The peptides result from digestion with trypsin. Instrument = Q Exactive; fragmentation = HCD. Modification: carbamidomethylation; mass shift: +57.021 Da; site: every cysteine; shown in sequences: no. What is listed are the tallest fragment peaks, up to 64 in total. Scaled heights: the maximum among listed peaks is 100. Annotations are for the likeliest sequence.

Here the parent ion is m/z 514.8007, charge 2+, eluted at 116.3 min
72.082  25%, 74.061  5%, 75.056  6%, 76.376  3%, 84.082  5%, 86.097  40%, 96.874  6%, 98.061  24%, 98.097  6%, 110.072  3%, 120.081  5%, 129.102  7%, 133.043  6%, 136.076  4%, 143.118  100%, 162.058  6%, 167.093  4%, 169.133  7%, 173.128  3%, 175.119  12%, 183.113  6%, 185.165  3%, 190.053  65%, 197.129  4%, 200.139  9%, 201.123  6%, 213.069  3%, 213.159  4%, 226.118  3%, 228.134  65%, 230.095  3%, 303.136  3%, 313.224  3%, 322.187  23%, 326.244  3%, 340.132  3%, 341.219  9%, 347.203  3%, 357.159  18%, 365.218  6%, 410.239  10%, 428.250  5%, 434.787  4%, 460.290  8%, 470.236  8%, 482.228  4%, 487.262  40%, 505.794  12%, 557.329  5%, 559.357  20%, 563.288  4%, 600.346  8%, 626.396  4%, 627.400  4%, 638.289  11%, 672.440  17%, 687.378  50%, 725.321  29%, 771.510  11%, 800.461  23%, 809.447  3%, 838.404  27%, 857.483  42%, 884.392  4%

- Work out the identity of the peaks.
  175.119 is y1 | 347.203 is y3 | 460.290 is y4 | 559.357 is y5 | 672.440 is y6 | 771.510 is y7 | 434.787 is y8(2+) | 357.159 is b3 | 470.236 is b4 | 133.043 is a1 | 230.095 is a2 | 505.794 is prec-18(2+) | 326.244 is internal IVL | 72.082 is immonium V | 74.061 is immonium T | 86.097 is immonium L/I

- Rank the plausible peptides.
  {"CPVIVLTAR": "99%"}